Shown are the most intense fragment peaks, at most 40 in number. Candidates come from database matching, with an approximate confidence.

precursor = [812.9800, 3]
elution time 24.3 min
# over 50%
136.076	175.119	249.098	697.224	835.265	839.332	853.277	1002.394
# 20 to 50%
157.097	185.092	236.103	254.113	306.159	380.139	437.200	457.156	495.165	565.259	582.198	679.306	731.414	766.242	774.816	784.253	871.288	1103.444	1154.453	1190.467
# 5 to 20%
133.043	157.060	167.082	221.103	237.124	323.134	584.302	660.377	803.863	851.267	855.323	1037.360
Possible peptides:
1) Q(+0.98)HMDSDSSPSSSSTYC(+57.02)NQMMR, 65%
2) QHMDSDSSPSSSSTYC(+57.02)NQMMR at M+1, 35%
A deamidated peptide is hard to tell from a heavier isotope of the unmodified one.
Protein's organism: Homo sapiens | Measured neutral mass: 2435.918 Da
Ion assignments under the best match: 133.043 [immonium C(cam)], 136.076 [immonium Y], 157.097 [SP-CO internal], 167.082 [SP-H2O internal], 175.119 [y1], 185.092 [SP internal], 249.098 [b2-H2O], 306.159 [y2], 380.139 [b3-H2O], 437.200 [y3], 495.165 [b4-H2O], 565.259 [y4], 582.198 [b5-H2O], 679.306 [y5], 697.224 [b6-H2O], 774.816 [y13++], 784.253 [b7-H2O], 839.332 [y6], 871.288 [b8-H2O], 1002.394 [y7], 1103.444 [y8], 1190.467 [y9]

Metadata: In terms of species, the sample is from Homo sapiens. Fragment ions were generated by HCD.